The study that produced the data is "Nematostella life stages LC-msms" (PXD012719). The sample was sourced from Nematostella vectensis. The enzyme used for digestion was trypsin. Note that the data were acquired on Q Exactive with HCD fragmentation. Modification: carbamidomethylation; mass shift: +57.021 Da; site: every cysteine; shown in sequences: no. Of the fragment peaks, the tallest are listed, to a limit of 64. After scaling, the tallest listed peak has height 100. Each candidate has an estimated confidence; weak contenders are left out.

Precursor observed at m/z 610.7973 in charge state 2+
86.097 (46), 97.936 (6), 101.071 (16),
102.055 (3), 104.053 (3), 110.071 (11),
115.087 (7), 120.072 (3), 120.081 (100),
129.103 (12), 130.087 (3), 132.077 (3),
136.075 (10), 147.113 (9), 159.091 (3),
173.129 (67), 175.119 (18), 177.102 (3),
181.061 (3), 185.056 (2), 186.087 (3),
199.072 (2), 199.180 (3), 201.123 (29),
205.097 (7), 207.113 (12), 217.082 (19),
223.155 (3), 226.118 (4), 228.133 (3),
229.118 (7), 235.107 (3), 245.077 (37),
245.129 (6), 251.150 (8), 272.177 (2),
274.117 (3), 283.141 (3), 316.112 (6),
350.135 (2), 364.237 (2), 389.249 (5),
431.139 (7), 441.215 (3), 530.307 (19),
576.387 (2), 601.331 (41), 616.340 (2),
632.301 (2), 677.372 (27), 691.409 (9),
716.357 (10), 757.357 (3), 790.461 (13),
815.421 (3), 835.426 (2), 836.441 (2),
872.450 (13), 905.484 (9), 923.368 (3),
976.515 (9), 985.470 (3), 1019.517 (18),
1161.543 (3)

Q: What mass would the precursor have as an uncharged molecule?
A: 1219.580 Da, which is the difference m/z − 1.00728 multiplied by 2.

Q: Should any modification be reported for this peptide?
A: None to report.

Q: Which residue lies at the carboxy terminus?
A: The residue is arginine (R).

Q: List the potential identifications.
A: DEADLFGQAVR - 0.99

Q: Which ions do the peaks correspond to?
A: [(86.097, "imm(L/I)"), (101.071, "imm(Q)"), (102.055, "imm(E)"), (120.081, "imm(F)"), (175.119, "y1"), (177.102, "FG-CO internal"), (186.087, "GQ internal"), (201.123, "DL-CO internal"), (205.097, "FG internal"), (217.082, "a2"), (229.118, "DL internal"), (245.077, "b2"), (316.112, "b3"), (431.139, "b4"), (530.307, "y5"), (677.372, "y6"), (790.461, "y7"), (905.484, "y8"), (976.515, "y9")]

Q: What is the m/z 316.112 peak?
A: You are looking at b3 at m/z 316.112, which corresponds to the first 3 residues (DEA), charge 1+.